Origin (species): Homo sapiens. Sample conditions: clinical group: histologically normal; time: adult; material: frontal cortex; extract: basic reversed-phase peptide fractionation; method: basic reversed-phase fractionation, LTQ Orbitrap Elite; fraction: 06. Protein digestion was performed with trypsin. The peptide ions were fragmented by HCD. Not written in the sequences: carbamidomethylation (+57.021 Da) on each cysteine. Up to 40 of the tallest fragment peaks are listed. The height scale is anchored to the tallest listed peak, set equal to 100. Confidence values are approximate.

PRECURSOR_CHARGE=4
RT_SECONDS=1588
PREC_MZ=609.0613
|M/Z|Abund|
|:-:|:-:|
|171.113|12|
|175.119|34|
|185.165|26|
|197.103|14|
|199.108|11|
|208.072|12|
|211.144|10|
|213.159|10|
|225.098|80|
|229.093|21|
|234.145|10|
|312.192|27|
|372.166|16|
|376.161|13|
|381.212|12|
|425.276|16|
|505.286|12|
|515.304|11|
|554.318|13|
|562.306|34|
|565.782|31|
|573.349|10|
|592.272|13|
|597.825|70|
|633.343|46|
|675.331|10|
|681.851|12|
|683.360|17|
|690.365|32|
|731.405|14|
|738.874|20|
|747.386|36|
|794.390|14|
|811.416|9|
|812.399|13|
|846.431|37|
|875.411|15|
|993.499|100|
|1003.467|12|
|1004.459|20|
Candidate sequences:
#1 TPIIEEEQNNAANTQKHPSRR [very high]
Mods: none | Formula: C100H165N35O36 | Theoretical neutral mass: 2432.2156 Da | Precursor error: +0.2 ppm | Explained intensity: 51% | Backbone bonds with an ion: 14 of 20 | From protein: Oxidation resistance protein 1 (OXR1, Q8N573) | Protein positions: 45-65 | Neutral mass: 2432.216 Da | Order taken from the database: T1-P2, T14-H17, P18-R20
Peaks accounted for: 171.11 (a(2)); 175.12 (y(1)); 199.11 (b(2)); 211.14 (int PI); 229.09 (int NN); 312.19 (b(3)); 425.28 (b(4)); 505.29 (y(8)^2); 515.30 (y(4)); 554.32 (b(5)); 562.31 (y(9)^2); 597.83 (y(10)^2); 633.34 (y(11)^2); 681.85 (y(12)-17^2); 683.36 (b(6)); 690.37 (y(12)^2); 738.87 (y(13)-17^2); 747.39 (y(13)^2); 794.39 (b(7)-18); 811.42 (y(14)^2); 812.40 (b(7))